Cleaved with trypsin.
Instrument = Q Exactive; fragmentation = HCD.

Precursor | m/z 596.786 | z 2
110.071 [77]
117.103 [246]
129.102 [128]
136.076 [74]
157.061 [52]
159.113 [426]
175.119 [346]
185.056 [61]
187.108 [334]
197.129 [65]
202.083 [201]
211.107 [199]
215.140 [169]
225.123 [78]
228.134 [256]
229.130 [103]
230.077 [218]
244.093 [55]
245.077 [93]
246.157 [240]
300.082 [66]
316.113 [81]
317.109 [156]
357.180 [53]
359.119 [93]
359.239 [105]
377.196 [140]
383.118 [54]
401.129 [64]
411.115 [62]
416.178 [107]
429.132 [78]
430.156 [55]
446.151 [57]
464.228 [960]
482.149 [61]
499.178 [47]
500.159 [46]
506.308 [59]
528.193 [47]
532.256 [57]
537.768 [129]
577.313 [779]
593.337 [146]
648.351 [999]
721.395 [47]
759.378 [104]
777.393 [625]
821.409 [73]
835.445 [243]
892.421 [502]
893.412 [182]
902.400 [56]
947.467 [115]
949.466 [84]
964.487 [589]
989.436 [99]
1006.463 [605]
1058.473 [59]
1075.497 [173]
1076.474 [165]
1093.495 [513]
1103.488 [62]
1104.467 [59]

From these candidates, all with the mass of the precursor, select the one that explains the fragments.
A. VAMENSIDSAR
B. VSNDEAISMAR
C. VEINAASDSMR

Answer: B (VSNDEAISMAR).

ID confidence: 0.99
Interpreted peaks: 175.119: y1, 246.157: y2, 377.196: y3, 464.228: y4, 577.313: y5, 648.351: y6, 777.393: y7, 892.421: y8, 1006.463: y9, 1093.495: y10, 187.108: b2, 416.178: b4, 229.130: y2-NH3, 759.378: y7-H2O, 989.436: y9-NH3, 1076.474: y10-NH3, 528.193: b5-NH3, 159.113: a2, 202.083: internal SN, 230.077: internal ND, 245.077: internal DE, 316.113: internal DEA, 317.109: internal SND, 359.119: internal NDE, 430.156: internal NDEA, 446.151: internal SNDE
Likely interfering peptide: VQENQSFIAR (2+, m/z 596.31): 228.134: b2, 359.239: y3, 506.308: y4, 593.337: y5, 721.395: y6, 835.445: y7, 964.487: y8